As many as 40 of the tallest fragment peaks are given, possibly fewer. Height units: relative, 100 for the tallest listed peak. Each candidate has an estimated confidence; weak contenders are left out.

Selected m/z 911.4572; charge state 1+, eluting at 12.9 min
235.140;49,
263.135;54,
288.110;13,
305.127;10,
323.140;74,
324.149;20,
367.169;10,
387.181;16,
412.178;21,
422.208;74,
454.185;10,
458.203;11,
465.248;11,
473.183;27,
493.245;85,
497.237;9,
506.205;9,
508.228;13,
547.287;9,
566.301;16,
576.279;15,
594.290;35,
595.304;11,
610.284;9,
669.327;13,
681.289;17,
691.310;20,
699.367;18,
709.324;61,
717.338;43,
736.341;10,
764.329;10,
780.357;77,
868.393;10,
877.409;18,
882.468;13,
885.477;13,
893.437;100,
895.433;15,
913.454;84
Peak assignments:
internal-ATD	288.110
b3	323.140
b3 13C	324.149
internal-VATD	387.181
b4	422.208
a5	465.248
b5	493.245
a6	566.301
b6-H2O	576.279
b6	594.290
b7-H2O	691.310
y7-H2O	699.367
b7	709.324
b8	780.357
parent-H2O	893.437
Sequences that fit:
1. GHQVATDAL 0.99
Chemical formula: C38H62N12O14
Calculated monoisotopic mass: 910.4508 Da
Precursor error: -1.0 ppm
Share of listed intensity explained: 56%
Bonds covered: 6 of 8
Protein: RNA-splicing ligase RtcB homolog (RTCB, Q9Y3I0)
Position in protein: 266-274
Neutral mass: 910.450 Da
Order taken from the database: G1-Q3

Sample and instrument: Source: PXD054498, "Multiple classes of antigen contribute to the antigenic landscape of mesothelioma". Species of origin: Homo sapiens. Conditions of this sample: material: pleural effusion cells; clinical group: epithelioid malignant pleural mesothelioma; extract: HLA class I peptides (W6/32 immunoprecipitation). Protease: none. Note that the instrument was Bruker Daltonics timsTOF series.